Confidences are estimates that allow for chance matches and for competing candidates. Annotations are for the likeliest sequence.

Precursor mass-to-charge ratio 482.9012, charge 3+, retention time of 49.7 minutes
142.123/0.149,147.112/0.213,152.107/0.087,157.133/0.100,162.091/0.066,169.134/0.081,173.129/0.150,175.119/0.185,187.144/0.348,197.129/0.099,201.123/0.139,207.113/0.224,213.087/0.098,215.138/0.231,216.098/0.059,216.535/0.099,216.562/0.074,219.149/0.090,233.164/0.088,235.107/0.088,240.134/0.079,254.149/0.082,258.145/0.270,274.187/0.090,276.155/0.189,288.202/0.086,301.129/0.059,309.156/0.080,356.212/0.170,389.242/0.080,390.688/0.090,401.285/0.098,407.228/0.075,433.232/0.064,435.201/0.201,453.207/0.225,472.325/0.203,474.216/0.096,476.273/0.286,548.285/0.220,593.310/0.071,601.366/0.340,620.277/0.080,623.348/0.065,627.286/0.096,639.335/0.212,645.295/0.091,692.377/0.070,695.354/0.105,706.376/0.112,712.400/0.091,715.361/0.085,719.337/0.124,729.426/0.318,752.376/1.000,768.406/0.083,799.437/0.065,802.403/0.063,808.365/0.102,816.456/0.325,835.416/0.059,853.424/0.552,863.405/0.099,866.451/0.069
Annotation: {"y1": 147.112, "y2": 276.155, "y3": 389.242, "y4": 476.273, "y5": 639.335, "y6": 802.403, "b6": 645.295, "b7": 808.365, "y2-H2O": 258.145, "b6-H2O": 627.286}
Peptide candidates:
1. GSYHSLYYSIEK | 99%
Modified residues: none | Chemical formula: C67H95N15O21 | Precursor error: -0.6 ppm | Explained intensity: 17% | Bond coverage: 6 of 11 | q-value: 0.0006 | From protein: Very-long-chain (3R)-3-hydroxyacyl-CoA dehydratase 2 (HACD2, Q2KIP8) | Location: 68-79 | Organism: Bos taurus

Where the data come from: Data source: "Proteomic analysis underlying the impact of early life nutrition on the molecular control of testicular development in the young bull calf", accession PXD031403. Species of origin: Bos taurus. Holstein bull calves were fed a high or moderate plane of nutrition for the first 12 weeks of life. Testes parenchyma proteomes were compared to see how early life nutrition affects testicular development. Experimental condition: material: testes parenchyma. The protease here was trypsin. Instrument: Q Exactive (fragmentation by HCD).